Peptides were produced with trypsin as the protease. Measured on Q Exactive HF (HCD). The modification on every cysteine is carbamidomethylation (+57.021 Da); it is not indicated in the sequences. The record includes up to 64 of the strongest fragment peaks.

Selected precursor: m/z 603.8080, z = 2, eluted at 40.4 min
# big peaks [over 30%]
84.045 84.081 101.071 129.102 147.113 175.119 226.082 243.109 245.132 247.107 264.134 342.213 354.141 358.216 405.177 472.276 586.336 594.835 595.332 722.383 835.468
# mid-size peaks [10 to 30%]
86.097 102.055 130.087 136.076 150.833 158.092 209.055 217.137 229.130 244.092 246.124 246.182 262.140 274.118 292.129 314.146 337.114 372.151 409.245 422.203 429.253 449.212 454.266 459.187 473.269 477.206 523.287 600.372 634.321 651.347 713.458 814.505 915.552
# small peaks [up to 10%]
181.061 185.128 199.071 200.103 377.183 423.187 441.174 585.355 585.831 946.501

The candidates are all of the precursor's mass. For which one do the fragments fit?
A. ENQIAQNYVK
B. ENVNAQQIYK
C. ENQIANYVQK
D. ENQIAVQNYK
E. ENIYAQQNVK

The answer is ENQIAQNYVK, option A.

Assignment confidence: 99%
Annotation: 84.045 [imm. E-H2O], 84.081 [imm. K-NH3], 86.097 [imm. L/I], 101.071 [imm. Q], 102.055 [a1+], 129.102 [y1-H2O+], 130.087 [y1-NH3+], 136.076 [imm. Y], 147.113 [y1+], 226.082 [b2-H2O+], 244.092 [b2+], 246.182 [y2+], 314.146 [internal-AQN], 354.141 [b3-H2O+], 372.151 [b3+], 377.183 [internal-NYV], 409.245 [y3+], 477.206 [internal-AQNY], 523.287 [y4+], 634.321 [y5-NH3+], 651.347 [y5+], 722.383 [y6+], 835.468 [y7+], 946.501 [y8-NH3+]
Likely co-fragmented peptide: QYTTIKPLDK (2+, m/z 603.84): 262.140 [y2+], 292.129 [b2+], 472.276 [y4+], 600.372 [y5+], 713.458 [y6+], 814.505 [y7+], 915.552 [y8+]